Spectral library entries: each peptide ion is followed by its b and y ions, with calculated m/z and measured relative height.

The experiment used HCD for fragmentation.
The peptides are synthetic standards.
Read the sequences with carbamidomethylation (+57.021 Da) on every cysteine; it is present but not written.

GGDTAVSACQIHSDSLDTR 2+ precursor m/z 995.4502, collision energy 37
115.05 / 0.02 "b2", 175.12 / 0.10 "y1", 230.08 / 0.08 "b3", 276.17 / 1.00 "y2", 331.12 / 0.09 "b4",
391.19 / 0.05 "y3", 402.16 / 0.21 "b5", 501.23 / 0.05 "b6", 588.26 / 0.02 "b7", 591.31 / 0.37 "y5",
659.30 / 0.02 "b8", 666.30 / 0.03 "y11²⁺", 701.82 / 0.03 "y12²⁺", 706.34 / 0.07 "y6", 745.34 / 0.03 "y13²⁺",
793.37 / 0.22 "y7", 930.43 / 0.38 "y8", 1043.51 / 0.17 "y9", 1171.57 / 0.06 "y10", 1197.53 / 0.02 "b12",
1331.60 / 0.14 "y11", 1402.64 / 0.09 "y12", 1489.67 / 0.33 "y13", 1588.74 / 0.06 "y14", 1659.78 / 0.03 "y15"

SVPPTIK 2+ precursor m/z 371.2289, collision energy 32
147.11 / 0.11 "y1", 187.11 / 0.18 "b2", 229.65 / 0.03 "y4²⁺", 260.20 / 0.11 "y2", 278.18 / 0.32 "y5²⁺",
327.71 / 0.14 "y6²⁺", 361.24 / 0.09 "y3", 458.30 / 0.55 "y4", 555.35 / 1.00 "y5", 654.42 / 0.05 "y6"

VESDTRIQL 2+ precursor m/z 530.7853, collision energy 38
132.10 / 0.04 "y1", 229.12 / 0.29 "b2", 260.16 / 0.04 "y2", 316.15 / 0.01 "b3", 373.24 / 0.02 "y3",
529.35 / 0.04 "y4", 630.39 / 1.00 "y5", 688.33 / 0.05 "b6", 745.42 / 0.12 "y6", 801.41 / 0.01 "b7",
832.45 / 0.85 "y7", 929.47 / 0.01 "b8", 961.49 / 0.35 "y8"

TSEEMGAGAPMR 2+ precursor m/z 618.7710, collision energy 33
175.12 / 0.12 "y1", 189.09 / 0.14 "b2", 318.13 / 0.09 "b3", 403.21 / 0.24 "y3", 447.17 / 0.14 "b4",
474.25 / 0.08 "y4", 531.27 / 0.45 "y5", 578.21 / 0.01 "b5", 602.31 / 0.20 "y6", 659.33 / 1.00 "y7",
790.37 / 0.54 "y8", 919.41 / 0.31 "y9", 1048.46 / 0.19 "y10", 1135.49 / 0.03 "y11"

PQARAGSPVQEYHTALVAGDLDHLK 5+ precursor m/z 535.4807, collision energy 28
147.11 / 0.13 "y1", 199.13 / 0.04 "y3²⁺", 226.12 / 0.07 "b2", 256.64 / 0.04 "y4²⁺", 260.20 / 0.11 "y2",
313.19 / 0.24 "y5²⁺", 334.68 / 0.09 "b7²⁺", 370.70 / 0.11 "y6²⁺", 383.20 / 0.12 "b8²⁺", 397.26 / 0.22 "y3",
399.21 / 0.27 "y7²⁺", 432.74 / 0.15 "b9²⁺", 434.73 / 0.25 "y8²⁺", 463.92 / 0.04 "y13³⁺", 474.57 / 0.12 "b13³⁺",
484.26 / 0.03 "y9²⁺", 496.77 / 0.11 "b10²⁺", 508.25 / 0.33 "b14³⁺", 512.28 / 0.35 "y4", 518.28 / 0.07 "y14³⁺",
531.93 / 0.88 "b15³⁺", 561.29 / 0.18 "b11²⁺", 561.29 / 0.18 "y15³⁺", 569.63 / 0.68 "b16³⁺", 602.65 / 0.05 "b17³⁺",
603.98 / 0.05 "y16³⁺", 625.37 / 0.32 "y5", 642.82 / 0.04 "b12²⁺", 645.33 / 0.06 "b19³⁺", 668.35 / 0.14 "b7",
669.35 / 0.05 "y18³⁺", 695.38 / 0.04 "y13²⁺", 711.35 / 0.07 "b13²⁺", 740.39 / 0.23 "y6", 761.87 / 0.07 "b14²⁺",
797.39 / 1.00 "b15²⁺", 797.42 / 1.00 "y7", 805.40 / 0.06 "b23³⁺", 853.93 / 0.76 "b16²⁺", 864.47 / 0.06 "b9",
868.45 / 0.42 "y8", 903.47 / 0.14 "b17²⁺", 967.50 / 0.05 "b19²⁺", 967.52 / 0.05 "y9"

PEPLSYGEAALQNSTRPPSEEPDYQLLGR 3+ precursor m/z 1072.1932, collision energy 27
175.12 / 0.03 "y1", 227.10 / 0.16 "b2", 232.14 / 0.03 "y2", 345.22 / 0.02 "y3", 437.24 / 0.04 "b4",
524.27 / 0.22 "b5", 687.33 / 0.30 "b6", 702.34 / 0.06 "y12²⁺", 744.36 / 0.05 "b7", 749.43 / 0.24 "y6",
750.87 / 0.21 "y13²⁺", 828.92 / 0.06 "y14²⁺", 857.92 / 0.07 "b16²⁺", 873.40 / 0.07 "b8", 879.44 / 0.05 "y15²⁺",
906.45 / 0.03 "b17²⁺", 922.96 / 0.14 "y16²⁺", 944.44 / 0.07 "b9", 961.51 / 0.12 "y8", 979.98 / 0.21 "y17²⁺",
1015.47 / 0.07 "b10", 1063.01 / 0.10 "b20²⁺", 1090.55 / 0.05 "y9", 1100.55 / 0.29 "y19²⁺", 1127.53 / 0.06 "b21²⁺",
1128.56 / 0.06 "b11", 1136.07 / 0.29 "y20²⁺", 1171.59 / 0.37 "y21²⁺", 1233.57 / 0.03 "b23²⁺", 1236.11 / 0.22 "y22²⁺",
1256.62 / 0.06 "b12", 1264.62 / 1.00 "y23²⁺", 1346.15 / 0.51 "y24²⁺", 1494.74 / 0.04 "y27²⁺", 1500.73 / 0.09 "y13"

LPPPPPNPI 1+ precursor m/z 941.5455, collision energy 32
211.14 / 0.07 "b2", 229.15 / 0.11 "y2", 308.20 / 0.07 "b3", 405.25 / 0.09 "b4", 440.25 / 0.09 "y4",
502.30 / 0.02 "b5", 537.30 / 0.95 "y5", 634.36 / 0.62 "y6", 713.40 / 0.04 "b7", 731.41 / 1.00 "y7",
828.46 / 0.23 "y8"

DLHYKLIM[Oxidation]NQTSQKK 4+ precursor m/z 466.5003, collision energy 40
147.11 / 1.00 "y1", 229.12 / 0.10 "b2", 245.65 / 0.04 "y4²⁺", 275.21 / 0.52 "y2", 296.18 / 0.05 "y5²⁺",
366.18 / 0.72 "b3", 385.71 / 0.09 "b6²⁺", 403.27 / 0.10 "y3", 417.23 / 0.08 "y7²⁺", 442.26 / 0.09 "b7²⁺",
490.30 / 0.54 "y4", 515.77 / 0.08 "b8²⁺", 529.24 / 0.17 "b4", 572.79 / 0.07 "b9²⁺", 583.32 / 0.13 "y14³⁺",
591.35 / 0.28 "y5", 657.34 / 0.13 "b5", 719.40 / 0.09 "y6", 770.42 / 0.15 "b6", 833.45 / 0.09 "y7",
883.50 / 0.04 "b7"

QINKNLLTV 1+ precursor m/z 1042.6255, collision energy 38
242.15 / 1.00 "b2", 356.19 / 0.73 "b3", 598.33 / 0.41 "b5", 711.41 / 0.31 "b6"

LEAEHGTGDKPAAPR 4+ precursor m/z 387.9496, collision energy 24
175.12 / 0.05 "y1", 243.13 / 0.20 "b2", 256.15 / 0.78 "y5²⁺", 320.20 / 0.10 "y6²⁺", 343.21 / 0.17 "y3",
369.53 / 0.22 "y11³⁺", 414.25 / 0.21 "y4", 436.22 / 1.00 "y13³⁺", 479.24 / 0.67 "y14³⁺", 485.26 / 0.19 "y10²⁺",
511.30 / 0.60 "y5", 553.79 / 0.21 "y11²⁺", 618.31 / 0.09 "y12²⁺"

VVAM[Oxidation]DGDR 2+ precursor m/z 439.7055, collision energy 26
175.12 / 0.06 "y1", 199.14 / 0.32 "b2", 270.18 / 0.05 "b3", 305.12 / 0.04 "y5²⁺", 340.64 / 0.16 "y6²⁺",
347.17 / 0.10 "y3", 390.17 / 0.07 "y7²⁺", 462.19 / 0.13 "y4", 609.23 / 0.13 "y5", 680.27 / 1.00 "y6",
779.34 / 0.14 "y7"